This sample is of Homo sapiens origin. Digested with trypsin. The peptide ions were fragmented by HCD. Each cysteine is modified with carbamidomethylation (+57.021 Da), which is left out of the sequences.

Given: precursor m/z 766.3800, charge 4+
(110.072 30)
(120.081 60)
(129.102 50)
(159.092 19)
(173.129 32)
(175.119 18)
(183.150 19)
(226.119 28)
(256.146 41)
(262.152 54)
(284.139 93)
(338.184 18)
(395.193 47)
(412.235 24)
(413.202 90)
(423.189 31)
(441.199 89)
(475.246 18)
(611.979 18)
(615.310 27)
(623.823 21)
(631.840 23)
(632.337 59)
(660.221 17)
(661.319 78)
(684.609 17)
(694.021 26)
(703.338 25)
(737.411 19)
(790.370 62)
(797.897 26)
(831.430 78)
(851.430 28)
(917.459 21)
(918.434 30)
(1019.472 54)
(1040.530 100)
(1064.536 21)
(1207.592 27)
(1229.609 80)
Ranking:
* (-17.03)-QESLMPWKPQLFHLDPITQEWHYR	strong
Mods: cyclisation to pyroglutamate on the N-terminus | Calculated mass: 3061.4909 Da | Error: +0.0 ppm | Backbone bonds with an ion: 12 of 23 | Protein: Oxysterol-binding protein-related protein 5 (OSBPL5, Q9H0X9) | Organism: Homo sapiens
Assignments: 110.072 = imm. H, 120.081 = imm. F, 159.092 = imm. W, 175.119 = y1, 226.119 = internal PQ, 256.146 = internal PW-CO, 284.139 = internal PW, 338.184 = y2, 412.235 = internal PWK, 423.189 = b4-H2O, 441.199 = b4, 475.246 = y3, 611.979 = b15(3+), 615.310 = y9(2+), 661.319 = y4, 684.609 = y21(4+), 694.021 = y16(3+), 790.370 = y5, 797.897 = y12(2+), 851.430 = b14-NH3(2+), 917.459 = b15(2+), 918.434 = y6, 1019.472 = y7, 1040.530 = y16(2+), 1064.536 = b18-NH3(2+), 1229.609 = y9